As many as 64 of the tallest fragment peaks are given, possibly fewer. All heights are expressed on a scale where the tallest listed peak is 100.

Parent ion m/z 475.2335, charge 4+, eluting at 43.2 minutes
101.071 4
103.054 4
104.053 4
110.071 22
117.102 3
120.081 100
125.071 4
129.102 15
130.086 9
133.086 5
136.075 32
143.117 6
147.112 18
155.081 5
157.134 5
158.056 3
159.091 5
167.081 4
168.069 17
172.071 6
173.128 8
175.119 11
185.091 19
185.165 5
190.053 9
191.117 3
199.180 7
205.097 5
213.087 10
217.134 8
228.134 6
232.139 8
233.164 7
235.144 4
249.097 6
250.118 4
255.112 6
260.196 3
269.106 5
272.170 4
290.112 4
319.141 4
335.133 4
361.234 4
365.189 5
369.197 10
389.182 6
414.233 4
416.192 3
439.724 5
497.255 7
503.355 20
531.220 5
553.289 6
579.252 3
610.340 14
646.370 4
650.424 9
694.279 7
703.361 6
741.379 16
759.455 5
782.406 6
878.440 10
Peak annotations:
175.119	y1
232.139	y2
369.197	y3
497.255	y4
610.340	y5
741.379	y6
878.440	y7
439.724	y7²⁺
553.289	y9²⁺
213.087	b2
531.220	b5
694.279	b6
185.091	a2
172.071	internal GN
205.097	internal FG
228.134	internal VQ
269.106	internal HM
319.141	internal FGN
335.133	internal GNY
416.192	internal PFGN
579.252	internal PFGNY
101.071	imm. Q
104.053	imm. M
110.071	imm. H
120.081	imm. F
136.075	imm. Y
Call: DPFGNYVVQHMLQHGR
Probability: 99%
Modified residues: none
Theoretical neutral mass: 1896.9053 Da
Intensity explained: 57%
Backbone bonds with an ion: 11 of 15
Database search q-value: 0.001
Protein match: PUM-HD domain-containing protein (PCOR1329_LOCUS26351, A0ABN9S426)
Position in protein: 14-29
Neutral mass: 1896.905 Da
Stretches of unproven order: D1-P2, F3-N5, V8-Q9

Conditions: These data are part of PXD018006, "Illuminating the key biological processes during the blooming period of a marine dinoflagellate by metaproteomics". The material is from Prorocentrum donghaiense. Sample details: material: cells (field phytoplankton); setting: coastal sea, dinoflagellate bloom area; extract: tryptic peptides, high-pH reversed-phase fraction. The proteins had been digested by trypsin. Precursors were fragmented using HCD; instrument: Q Exactive HF.